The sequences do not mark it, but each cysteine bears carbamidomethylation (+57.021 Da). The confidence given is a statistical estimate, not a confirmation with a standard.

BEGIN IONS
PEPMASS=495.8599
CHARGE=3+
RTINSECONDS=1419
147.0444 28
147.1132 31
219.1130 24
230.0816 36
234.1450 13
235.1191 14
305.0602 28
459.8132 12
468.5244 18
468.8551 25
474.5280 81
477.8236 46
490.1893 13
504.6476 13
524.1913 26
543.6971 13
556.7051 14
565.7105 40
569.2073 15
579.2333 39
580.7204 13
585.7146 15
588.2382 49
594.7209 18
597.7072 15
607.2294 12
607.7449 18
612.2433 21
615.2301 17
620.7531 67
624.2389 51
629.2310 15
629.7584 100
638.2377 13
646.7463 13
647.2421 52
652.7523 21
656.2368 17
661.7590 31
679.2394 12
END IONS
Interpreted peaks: none
Suggested sequence: no confident match
Neutral mass: 1484.558 Da

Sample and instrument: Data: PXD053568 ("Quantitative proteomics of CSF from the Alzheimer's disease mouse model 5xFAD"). The sample analysed here came from Mus musculus. Sample details: material: cerebrospinal fluid. Proteins were digested with trypsin. Peptides were fragmented with HCD and the spectra were recorded on Q Exactive HF.